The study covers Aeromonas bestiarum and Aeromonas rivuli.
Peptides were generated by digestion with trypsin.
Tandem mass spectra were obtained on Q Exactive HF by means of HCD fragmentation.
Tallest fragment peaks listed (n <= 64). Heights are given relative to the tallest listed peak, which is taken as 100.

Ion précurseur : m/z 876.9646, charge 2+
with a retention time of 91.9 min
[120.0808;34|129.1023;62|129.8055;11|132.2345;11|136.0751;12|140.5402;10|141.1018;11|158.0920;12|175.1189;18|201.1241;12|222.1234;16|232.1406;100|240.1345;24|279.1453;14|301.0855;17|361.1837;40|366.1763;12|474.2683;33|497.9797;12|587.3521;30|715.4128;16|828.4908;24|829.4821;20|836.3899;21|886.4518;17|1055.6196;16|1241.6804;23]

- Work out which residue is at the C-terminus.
  Arginine, R.

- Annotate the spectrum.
  175.1189 = y1 | 232.1406 = y2 | 361.1837 = y3 | 474.2683 = y4 | 587.3521 = y5 | 715.4128 = y6 | 828.4908 = y7 | 1055.6196 = y9 | 1241.6804 = y11 | 240.1345 = b2 | 158.0920 = y1-NH3 | 222.1234 = b2-H2O | 279.1453 = b3-H2O

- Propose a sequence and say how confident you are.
  [Gln->pyro-Glu]-QKGNTGENLLQLLEGR (0.99)

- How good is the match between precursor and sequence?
  Error in ppm: -1.1 (calculated m/z 876.9656).

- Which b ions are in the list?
  b2.

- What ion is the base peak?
  m/z 232.1406 is assigned as y2, that is, the last 2 residues (GR), charge 1+.